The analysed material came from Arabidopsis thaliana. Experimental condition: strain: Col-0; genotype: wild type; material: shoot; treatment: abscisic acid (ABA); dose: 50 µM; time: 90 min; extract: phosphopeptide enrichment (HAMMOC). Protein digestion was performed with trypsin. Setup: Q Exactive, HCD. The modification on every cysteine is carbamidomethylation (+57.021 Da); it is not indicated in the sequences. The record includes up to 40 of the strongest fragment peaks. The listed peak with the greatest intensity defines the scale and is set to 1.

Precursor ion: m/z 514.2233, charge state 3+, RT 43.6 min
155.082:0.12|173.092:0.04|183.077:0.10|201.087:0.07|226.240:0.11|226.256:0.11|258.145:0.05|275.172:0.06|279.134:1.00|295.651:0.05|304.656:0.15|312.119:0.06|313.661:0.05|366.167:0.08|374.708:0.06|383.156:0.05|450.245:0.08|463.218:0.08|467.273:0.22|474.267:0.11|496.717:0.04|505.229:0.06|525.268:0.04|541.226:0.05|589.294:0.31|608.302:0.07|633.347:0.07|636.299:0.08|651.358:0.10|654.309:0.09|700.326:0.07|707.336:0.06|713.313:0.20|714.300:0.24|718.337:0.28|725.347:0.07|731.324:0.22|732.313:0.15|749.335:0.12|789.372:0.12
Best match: EAEAAS(ph)LAEDAQQK
Certainty: confident
Modified residues: phosphorylation on S6
Monoisotopic mass: 1539.6454 Da
Mass error: +1.7 ppm
Intensity explained: 30%
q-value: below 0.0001
Neutral mass: 1539.648 Da
Fragment assignments: y5 at 589.294 | y6 at 718.337 | y7 at 789.372 | y4 at 474.267 | b2-H2O at 183.077 | b7-H3PO4 at 654.309 | b2 at 201.087 | b8-H3PO4 at 725.347 | y6-H2O at 700.326 | b3-H2O at 312.119 | y2 at 275.172 | y2-NH3 at 258.145 | b6-H3PO4 at 541.226 | b4-H2O at 383.156 | a2 at 173.092